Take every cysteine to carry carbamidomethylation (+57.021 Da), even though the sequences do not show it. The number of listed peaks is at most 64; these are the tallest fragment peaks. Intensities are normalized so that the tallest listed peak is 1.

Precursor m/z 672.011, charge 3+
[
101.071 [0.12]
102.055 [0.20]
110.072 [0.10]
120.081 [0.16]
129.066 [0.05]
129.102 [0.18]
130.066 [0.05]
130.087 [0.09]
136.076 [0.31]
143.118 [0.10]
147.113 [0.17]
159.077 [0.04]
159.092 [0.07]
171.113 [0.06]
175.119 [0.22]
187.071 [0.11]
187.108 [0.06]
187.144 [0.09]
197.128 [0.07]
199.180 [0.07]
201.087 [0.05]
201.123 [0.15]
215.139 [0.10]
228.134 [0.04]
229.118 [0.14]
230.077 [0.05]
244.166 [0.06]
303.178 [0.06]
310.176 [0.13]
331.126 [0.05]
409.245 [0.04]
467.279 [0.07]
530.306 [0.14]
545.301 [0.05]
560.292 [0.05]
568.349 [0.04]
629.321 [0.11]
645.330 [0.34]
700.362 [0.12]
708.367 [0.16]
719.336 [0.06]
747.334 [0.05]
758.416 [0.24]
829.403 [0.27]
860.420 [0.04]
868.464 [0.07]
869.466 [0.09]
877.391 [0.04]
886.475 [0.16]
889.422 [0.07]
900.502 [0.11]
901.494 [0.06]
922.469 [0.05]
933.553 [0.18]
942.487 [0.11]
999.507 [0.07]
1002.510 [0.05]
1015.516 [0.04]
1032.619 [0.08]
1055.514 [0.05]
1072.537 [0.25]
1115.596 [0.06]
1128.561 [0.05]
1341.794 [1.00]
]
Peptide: KQADSVAELGEQIDNLQR
Confidence: 99%
Elemental formula: C83H140N26O32; Calculated mass: 2013.0127 Da; Share of listed intensity explained: 37%; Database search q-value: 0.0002; Observed mass: 2013.011 Da; Residues whose order the peaks leave open: K1-V6, N15-L16
Marked peaks:
[
101.071 [0.12] = imm. Q
102.055 [0.20] = imm. E
110.072 [0.10] = none
120.081 [0.16] = b2-H2O²⁺
129.066 [0.05] = none
129.102 [0.18] = none
130.066 [0.05] = none
130.087 [0.09] = none
136.076 [0.31] = none
143.118 [0.10] = none
147.113 [0.17] = none
159.077 [0.04] = none
159.092 [0.07] = none
171.113 [0.06] = none
175.119 [0.22] = y1
187.071 [0.11] = none
187.108 [0.06] = none
187.144 [0.09] = none
197.128 [0.07] = none
199.180 [0.07] = none
201.087 [0.05] = none
201.123 [0.15] = none
215.139 [0.10] = none
228.134 [0.04] = none
229.118 [0.14] = none
230.077 [0.05] = none
244.166 [0.06] = none
303.178 [0.06] = y2
310.176 [0.13] = none
331.126 [0.05] = none
409.245 [0.04] = none
467.279 [0.07] = none
530.306 [0.14] = y4
545.301 [0.05] = none
560.292 [0.05] = none
568.349 [0.04] = none
629.321 [0.11] = b6
645.330 [0.34] = y5
700.362 [0.12] = b7
708.367 [0.16] = none
719.336 [0.06] = none
747.334 [0.05] = none
758.416 [0.24] = y6
829.403 [0.27] = b8
860.420 [0.04] = none
868.464 [0.07] = y7-H2O
869.466 [0.09] = none
877.391 [0.04] = none
886.475 [0.16] = y7
889.422 [0.07] = none
900.502 [0.11] = none
901.494 [0.06] = none
922.469 [0.05] = none
933.553 [0.18] = none
942.487 [0.11] = b9
999.507 [0.07] = b10
1002.510 [0.05] = none
1015.516 [0.04] = y8
1032.619 [0.08] = none
1055.514 [0.05] = y9-NH3
1072.537 [0.25] = y9
1115.596 [0.06] = none
1128.561 [0.05] = b11
1341.794 [1.00] = none
]

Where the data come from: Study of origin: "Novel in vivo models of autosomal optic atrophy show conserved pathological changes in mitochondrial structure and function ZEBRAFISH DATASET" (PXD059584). Material from Danio rerio was analysed. The proteins had been digested by trypsin. Mass spectrometer used: Q Exactive. The software merged each recognised isotope cluster into one peak at charge 1.